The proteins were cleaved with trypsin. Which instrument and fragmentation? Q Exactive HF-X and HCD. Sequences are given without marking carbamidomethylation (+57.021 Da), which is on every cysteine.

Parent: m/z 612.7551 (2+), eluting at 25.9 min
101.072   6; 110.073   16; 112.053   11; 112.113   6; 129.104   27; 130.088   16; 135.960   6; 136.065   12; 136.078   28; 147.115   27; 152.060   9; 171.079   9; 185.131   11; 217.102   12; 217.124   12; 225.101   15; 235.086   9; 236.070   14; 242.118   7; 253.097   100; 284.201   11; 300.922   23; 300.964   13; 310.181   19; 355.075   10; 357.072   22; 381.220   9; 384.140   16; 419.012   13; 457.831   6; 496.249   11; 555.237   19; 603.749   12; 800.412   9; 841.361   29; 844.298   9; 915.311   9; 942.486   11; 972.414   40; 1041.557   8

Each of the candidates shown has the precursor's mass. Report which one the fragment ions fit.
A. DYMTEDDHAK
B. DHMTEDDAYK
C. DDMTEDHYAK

Choose B, DHMTEDDAYK. Matching the b and y ions to the spectrum gives 2 for A, 9 for B and 3 for C.

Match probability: 99%
Annotated peaks:
y1 147.115
y2 310.181
y3 381.220
y4 496.249
y7 841.361
y8 972.414
y9²⁺ 555.237
b2 253.097
b3 384.140
b7 844.298
y1-H2O 129.104
y1-NH3 130.088
b2-H2O 235.086
a2 225.101
p-H2O²⁺ 603.749
immonium H 110.073
immonium Y 136.078